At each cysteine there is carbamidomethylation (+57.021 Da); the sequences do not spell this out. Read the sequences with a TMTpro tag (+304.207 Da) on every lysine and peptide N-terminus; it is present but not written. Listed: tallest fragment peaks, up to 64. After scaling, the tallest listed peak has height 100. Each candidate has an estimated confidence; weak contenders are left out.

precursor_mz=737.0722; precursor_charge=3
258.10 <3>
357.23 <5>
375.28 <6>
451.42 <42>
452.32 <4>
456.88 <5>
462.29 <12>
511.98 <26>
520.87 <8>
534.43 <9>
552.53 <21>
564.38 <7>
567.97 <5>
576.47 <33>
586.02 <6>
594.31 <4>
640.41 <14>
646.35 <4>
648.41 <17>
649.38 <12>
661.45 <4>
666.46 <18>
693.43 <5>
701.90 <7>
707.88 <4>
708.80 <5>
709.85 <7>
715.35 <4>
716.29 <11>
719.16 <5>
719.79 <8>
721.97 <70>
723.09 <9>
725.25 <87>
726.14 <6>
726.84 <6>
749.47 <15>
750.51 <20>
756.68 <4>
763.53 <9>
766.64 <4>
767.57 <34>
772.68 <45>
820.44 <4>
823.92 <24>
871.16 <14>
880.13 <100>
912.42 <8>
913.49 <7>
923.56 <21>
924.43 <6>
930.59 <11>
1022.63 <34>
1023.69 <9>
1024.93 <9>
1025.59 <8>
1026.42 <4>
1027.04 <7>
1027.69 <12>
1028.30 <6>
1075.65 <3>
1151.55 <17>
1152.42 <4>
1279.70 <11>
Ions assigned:
  451.42 y1
  552.53 y2
  666.46 y3
  767.57 y4
  930.59 y5
  594.31 y7++
  693.43 y9++
  661.45 b3
  923.56 b5
  462.29 b5++
  1022.63 b6
  511.98 b6++
  1151.55 b7
  576.47 b7++
  1279.70 b8
  640.41 b8++
  721.97 b9++
  772.68 b10++
  880.13 b12++
  534.43 y2-H2O
  648.41 y3-H2O
  749.47 y4-H2O
  750.51 y4-NH3
  520.87 y6-H2O++
  763.53 b10-H2O++
  820.44 b11-H2O++
  871.16 b12-H2O++
  823.92 y11-NH3++ or y11-H2O++
  452.32 y1 13C
  924.43 b5 13C
  1023.69 b6 13C
  1152.42 b7 13C
Best candidate: QIDYVVEQYTNTK
Match probability: 0.99
Modified residues: only the fixed ones
Monoisotopic mass: 2208.1923 Da
Error: +1.1 ppm
Share of listed intensity explained: 70%
Backbone bonds with an ion: 10 of 12
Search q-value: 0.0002
From protein: Prominin-1 (Prom1, O54990)
Residues: 212-224
Precursor neutral mass: 2208.195 Da
Stretches of unproven order: Q1-D3

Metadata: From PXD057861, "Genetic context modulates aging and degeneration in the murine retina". Source species: Mus musculus. Proteolysis was carried out with trypsin. The spectra come from Orbitrap Eclipse, and fragmentation was by CID. Expect fragment mass errors of up to 0.5 m/z.